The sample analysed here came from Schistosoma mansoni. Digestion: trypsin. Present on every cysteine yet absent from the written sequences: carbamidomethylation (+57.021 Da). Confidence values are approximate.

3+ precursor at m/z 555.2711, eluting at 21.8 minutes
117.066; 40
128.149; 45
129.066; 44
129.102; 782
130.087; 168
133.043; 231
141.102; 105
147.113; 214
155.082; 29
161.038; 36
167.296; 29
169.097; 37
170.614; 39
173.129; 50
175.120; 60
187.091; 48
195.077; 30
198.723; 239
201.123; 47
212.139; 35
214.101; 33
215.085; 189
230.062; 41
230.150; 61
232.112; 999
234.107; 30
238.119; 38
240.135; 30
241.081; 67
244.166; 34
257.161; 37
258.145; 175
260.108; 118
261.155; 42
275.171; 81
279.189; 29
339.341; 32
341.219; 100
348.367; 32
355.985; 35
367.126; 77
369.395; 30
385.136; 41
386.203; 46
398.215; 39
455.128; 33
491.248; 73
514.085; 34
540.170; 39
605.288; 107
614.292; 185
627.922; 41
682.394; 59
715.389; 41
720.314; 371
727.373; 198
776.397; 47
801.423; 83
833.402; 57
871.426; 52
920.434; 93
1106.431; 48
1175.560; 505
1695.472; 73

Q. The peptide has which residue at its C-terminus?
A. Lysine, i.e. K.

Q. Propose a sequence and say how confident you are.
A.
1) CVTKPGTSLDNSEQK	0.99

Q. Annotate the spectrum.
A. y1-H2O (129.10) | y1-NH3 (130.09) | a1 (133.04) | y1 (147.11) | int. PG (155.08) | int. VT-CO (173.13) | int. VT (201.12) | int. TK-H2O (212.14) | int. TK (230.15) | a2 (232.11) | y2-H2O (257.16) | y2-NH3 (258.15) | b2 (260.11) | y2 (275.17) | y3-H2O (386.20) | y4 (491.25) | y5 (605.29) | y6 (720.31) | y7 (833.40) | y8 (920.43) | y11 (1175.56)

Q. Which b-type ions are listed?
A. b2.